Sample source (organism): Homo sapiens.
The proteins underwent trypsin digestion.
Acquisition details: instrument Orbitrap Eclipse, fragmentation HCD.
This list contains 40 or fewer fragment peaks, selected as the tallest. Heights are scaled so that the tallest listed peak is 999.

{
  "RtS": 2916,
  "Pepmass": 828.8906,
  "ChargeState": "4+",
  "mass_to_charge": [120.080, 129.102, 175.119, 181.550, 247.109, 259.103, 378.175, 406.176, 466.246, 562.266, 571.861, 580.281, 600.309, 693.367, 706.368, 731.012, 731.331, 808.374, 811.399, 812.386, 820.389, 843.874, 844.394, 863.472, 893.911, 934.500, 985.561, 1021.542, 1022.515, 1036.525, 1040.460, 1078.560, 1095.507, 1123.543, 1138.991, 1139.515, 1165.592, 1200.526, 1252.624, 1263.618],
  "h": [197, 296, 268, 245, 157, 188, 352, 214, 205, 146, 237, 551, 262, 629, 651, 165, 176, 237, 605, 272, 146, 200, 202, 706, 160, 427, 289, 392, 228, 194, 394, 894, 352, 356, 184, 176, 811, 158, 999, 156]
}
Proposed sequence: SDLQRPNPQSPFC(+57.02)VASSLKC(+57.02)PDAC(+57.02)NAQHK
Match confidence: 0.90
Elemental formula: C137H218N44O46S3
Monoisotopic mass: 3311.5234 Da
Protein match: Mucin-13 (MUC13, Q9H3R2)
Location: 348-376
Species: Homo sapiens
Measured neutral mass: 3311.533 Da
Order not shown by the fragments: S1-R5, P6-N7, P8-Q9, P11-V14, S16-C20, P21-K29
Peak assignments: imm. F = 120.080, y1-H2O = 129.102, y7-NH3++ = 406.176, y4-NH3 = 466.246, y5-NH3 = 580.281, b5 = 600.309, y14++ = 808.374, b7 = 811.399, y15++ = 843.874, b9 = 1036.525, y9 = 1040.460, y19++ = 1095.507, b10 = 1123.543, y20++ = 1138.991